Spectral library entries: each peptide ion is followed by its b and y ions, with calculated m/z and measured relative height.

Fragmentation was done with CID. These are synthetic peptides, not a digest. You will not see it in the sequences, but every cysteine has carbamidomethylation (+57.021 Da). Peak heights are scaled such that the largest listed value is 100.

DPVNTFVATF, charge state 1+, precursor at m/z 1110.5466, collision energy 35
426.198 2 b(4)
527.246 6 b(5)
674.314 23 b(6)
685.356 2 y(6)
773.383 80 b(7)
799.398 4 y(7)
844.420 81 b(8)
945.468 100 b(9)
995.520 3 y(9)

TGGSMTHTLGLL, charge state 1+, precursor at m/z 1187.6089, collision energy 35
653.398 6 y(6)
672.277 7 b(7)
754.446 5 y(7)
773.325 16 b(8)
886.409 29 b(9)
943.430 23 b(10)
1029.540 4 y(10)
1056.514 100 b(11)
1086.561 2 y(11)

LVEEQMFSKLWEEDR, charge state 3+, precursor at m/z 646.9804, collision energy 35
213.160 5 b(2)
290.146 1 y(2)
342.202 2 b(3)
367.659 3 y(5)++
419.188 7 y(3)
424.201 1 y(6)++
471.245 2 b(4)
488.248 2 y(7)++
531.764 4 y(8)++
546.773 12 b(9)++
548.231 21 y(4)
599.304 2 b(5)
603.315 8 b(10)++
605.299 7 y(9)++
670.819 5 y(10)++
696.355 12 b(11)++
730.344 4 b(6)
734.310 22 y(5)
734.848 6 y(11)++
760.876 4 b(12)++
799.369 11 y(12)++
825.398 2 b(13)++
847.394 5 y(6)
863.891 100 y(13)++
877.412 3 b(7)
913.425 5 y(14)++
964.444 2 b(8)
1092.539 6 b(9)
1205.623 6 b(10)

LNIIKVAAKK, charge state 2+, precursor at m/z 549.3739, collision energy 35
228.134 4 b(2)
258.679 2 y(5)++
275.208 12 y(2)
341.218 2 b(3)
346.245 27 y(3)
379.268 10 y(7)++
412.274 1 b(8)++
417.282 36 y(4)
435.810 8 y(8)++
454.302 1 b(4)
476.321 3 b(9)++
492.832 100 y(9)++
516.350 63 y(5)
582.397 17 b(5)
644.445 2 y(6)
681.466 22 b(6)
752.503 25 b(7)
757.529 4 y(7)
823.540 36 b(8)
951.635 28 b(9)
984.656 3 y(9)

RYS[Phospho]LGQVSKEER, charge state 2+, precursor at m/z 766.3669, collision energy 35
304.162 97 y(2)
320.172 26 b(2)
374.203 26 y(6)++
393.171 20 b(6)++
433.204 30 y(3)
438.233 10 y(7)++
442.705 7 b(7)++
466.743 8 y(8)++
486.221 4 b(8)++
487.170 18 b(3)
523.285 23 y(9)++
561.299 26 y(4)
600.254 2 b(4)
614.790 9 b(10)++
648.331 35 y(5)
657.276 20 b(5)
679.311 44 b(11)++
688.316 57 y(11)++
747.400 100 y(6)
785.334 6 b(6)
875.458 10 y(7)
884.403 12 b(7)
932.480 59 y(8)
971.435 2 b(8)
1045.564 48 y(9)
1099.530 9 b(9)
1212.562 21 y(10)
1228.572 17 b(10)
1357.615 23 b(11)
1375.625 7 y(11)

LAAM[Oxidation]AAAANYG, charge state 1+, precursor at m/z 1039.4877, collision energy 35
353.146 1 y(3)
474.238 3 b(5)
545.275 11 b(6)
616.312 19 b(7)
637.294 3 y(7)
687.349 32 b(8)
784.329 24 y(8)
801.392 21 b(9)
855.367 5 y(9)
964.456 100 b(10)

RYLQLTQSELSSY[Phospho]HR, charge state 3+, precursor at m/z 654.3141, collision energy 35
217.132 5 b(3)++
278.107 2 y(3)++
312.178 9 y(2)
320.172 2 b(2)
321.623 5 y(4)++
337.703 5 b(5)++
365.139 15 y(5)++
388.227 6 b(6)++
421.681 16 y(6)++
433.256 11 b(3)
452.256 5 b(7)++
486.203 4 y(7)++
495.772 15 b(8)++
529.719 24 y(8)++
555.208 19 y(3)
560.293 31 b(9)++
561.314 22 b(4)
593.748 10 y(9)++
616.835 26 b(10)++
642.240 100 y(4)
660.351 2 b(11)++
674.398 27 b(5)
700.814 6 y(11)++
703.867 5 b(12)++
729.272 75 y(5)
775.446 17 b(6)
821.385 4 y(13)++
825.382 5 b(13)++
842.356 35 y(6)
893.912 11 b(14)++
902.917 8 y(14)++
903.505 22 b(7)
971.398 5 y(7)
990.537 7 b(8)
1058.430 18 y(8)
1119.579 22 b(9)
1232.663 6 b(10)

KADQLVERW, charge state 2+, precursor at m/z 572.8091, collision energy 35
200.139 9 b(2)
205.097 22 y(1)
315.166 44 b(3)
328.192 2 b(6)++
351.700 7 y(5)++
361.198 38 y(2)
415.730 4 y(6)++
443.225 20 b(4)
470.764 100 b(8)++
473.243 4 y(7)++
490.241 49 y(3)
508.762 22 y(8)++
556.309 40 b(5)
589.309 58 y(4)
655.377 16 b(6)
702.393 56 y(5)
784.420 16 b(7)
830.452 73 y(6)
940.521 20 b(8)
945.479 67 y(7)
1016.516 84 y(8)

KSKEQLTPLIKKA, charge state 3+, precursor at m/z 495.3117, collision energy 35
216.134 2 b(2)
218.150 7 y(2)
301.169 1 b(5)++
335.237 39 y(6)++
344.229 7 b(3)
346.245 5 y(3)
357.711 4 b(6)++
385.760 19 y(7)++
408.235 22 b(7)++
442.302 2 y(8)++
456.761 7 b(8)++
459.329 15 y(4)
473.272 12 b(4)
506.332 2 y(9)++
513.303 4 b(9)++
569.845 8 b(10)++
570.853 6 y(10)++
572.413 9 y(5)
601.330 4 b(5)
633.893 18 b(11)++
634.900 10 y(11)++
669.466 100 y(6)
678.417 50 y(12)++
697.940 5 b(12)++
714.414 7 b(6)
770.513 8 y(7)
815.462 18 b(7)
1138.683 2 b(10)

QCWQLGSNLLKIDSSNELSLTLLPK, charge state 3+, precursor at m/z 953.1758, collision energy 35
289.096 5 b(2)
342.736 12 y(6)++
357.250 15 y(3)
386.252 2 y(7)++
442.794 5 y(8)++
470.334 8 y(4)
475.176 8 b(3)
507.316 10 y(9)++
564.337 8 y(10)++
571.381 22 y(5)
603.234 32 b(4)
607.853 10 y(11)++
651.369 10 y(12)++
684.465 27 y(6)
708.883 20 y(13)++
716.318 27 b(5)
721.385 27 b(12)++
765.425 43 y(14)++
771.497 55 y(7)
773.340 25 b(6)
778.898 18 b(13)++
822.414 35 b(14)++
829.472 60 y(15)++
860.372 30 b(7)
884.582 45 y(8)
886.014 75 y(16)++
922.952 60 b(16)++
942.556 22 y(17)++
974.415 12 b(8)
987.473 25 b(17)++
999.578 27 y(18)++
1013.624 38 y(9)
1043.094 22 y(19)++
1044.015 30 b(18)++
1071.604 88 y(20)++
1087.499 18 b(9)
1127.667 38 y(10)
1128.146 48 y(21)++
1144.073 40 b(20)++
1194.597 20 b(21)++
1200.583 38 b(10)
1214.699 35 y(11)
1251.139 52 b(22)++
1285.215 52 y(23)++
1301.731 40 y(12)
1307.681 100 b(23)++
1328.678 10 b(11)
1356.207 10 b(24)++
1365.231 10 y(24)++
1416.758 22 y(13)
1441.762 2 b(12)
1529.842 10 y(14)
1556.789 2 b(13)
1730.853 8 b(15)

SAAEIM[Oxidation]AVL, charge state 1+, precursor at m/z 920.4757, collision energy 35
449.243 3 y(4)
472.240 2 b(5)
562.327 2 y(5)
619.276 5 b(6)
690.313 21 b(7)
789.381 100 b(8)

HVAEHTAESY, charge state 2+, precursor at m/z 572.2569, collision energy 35
182.081 7 y(1)
237.135 25 b(2)
269.113 17 y(2)
287.640 4 b(5)++
308.172 1 b(3)
338.164 8 b(6)++
373.683 12 b(7)++
398.156 4 y(3)
437.214 5 b(4)
438.204 72 b(8)++
469.193 3 y(4)
481.720 100 b(9)++
675.321 11 b(6)
707.299 4 y(6)
746.358 18 b(7)
836.342 2 y(7)
875.401 20 b(8)
907.379 39 y(8)
962.433 3 b(9)
1006.448 8 y(9)